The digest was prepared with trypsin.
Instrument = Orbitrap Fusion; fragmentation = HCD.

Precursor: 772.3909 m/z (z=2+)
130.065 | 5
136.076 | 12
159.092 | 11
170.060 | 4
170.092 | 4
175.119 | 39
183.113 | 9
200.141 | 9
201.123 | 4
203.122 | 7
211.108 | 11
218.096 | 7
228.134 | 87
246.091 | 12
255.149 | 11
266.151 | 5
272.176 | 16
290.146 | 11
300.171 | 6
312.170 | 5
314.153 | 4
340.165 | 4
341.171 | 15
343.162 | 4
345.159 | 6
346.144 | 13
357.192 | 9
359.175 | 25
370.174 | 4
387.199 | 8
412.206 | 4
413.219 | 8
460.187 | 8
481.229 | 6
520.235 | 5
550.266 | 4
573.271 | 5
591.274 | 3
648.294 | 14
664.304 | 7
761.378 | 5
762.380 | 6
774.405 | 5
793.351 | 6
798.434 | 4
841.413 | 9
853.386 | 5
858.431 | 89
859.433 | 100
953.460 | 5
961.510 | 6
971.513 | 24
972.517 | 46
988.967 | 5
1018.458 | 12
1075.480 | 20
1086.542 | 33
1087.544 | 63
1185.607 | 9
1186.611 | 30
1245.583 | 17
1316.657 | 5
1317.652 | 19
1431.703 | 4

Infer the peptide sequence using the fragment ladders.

The precursor appears at m/z 772.3909 with charge 2+; its neutral mass is 1542.767 Da.

y series, read from the C-terminus, beginning at water plus a proton (19.018):
y1 175.119: +156.101 = R
y2 290.146: +115.027 = D
y4 520.235: +230.089 = possibly E + T, or M + V
y5 591.274: +71.039 = A
y6 648.294: +57.020 = G
y7 761.378: +113.084 = L/I
y8 858.431: +97.053 = P
y9 971.513: +113.082 = L/I
y10 1086.542: +115.029 = D
y11 1185.607: +99.065 = V
y12 1316.657: +131.050 = M
MH+ minus the last y ion: 227.12 = possibly L/I + N, or Q + V

b-ion ladder, read starting at the N-terminus, from a single proton (1.007):
b2 228.134: +227.127 = possibly A + R, or L/I + N, or Q + V
b3 359.175: +131.041 = M
b5 573.271: +214.096 = possibly D + V

Result: [227.127 Da]MVDLPLGA[230.089 Da]DR, incomplete where a mass is shown. Any L could be I.

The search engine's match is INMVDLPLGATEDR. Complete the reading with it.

227.127 Da is IN, whose residues add up to 227.127.
230.089 Da is TE, whose residues add up to 230.090.
Calculated mass 1542.771 Da; observed 1542.767 Da.

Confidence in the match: 0.99
Fragment ions: 858.43 [y8], 228.13 [b2], 175.12 [y1], 1086.54 [y10], 359.18 [b3], 971.51 [y9], 648.29 [y6], 346.14 [int MVD], 246.09 [int NM], 290.15 [y2], 211.11 [b2-NH3], 1185.61 [y11], 200.14 [a2], 460.19 [int NMVD], 218.10 [int NM-CO], 345.16 [int NMV], 573.27 [b5], 1316.66 [y12], 520.24 [y4], 761.38 [y7], 591.27 [y5]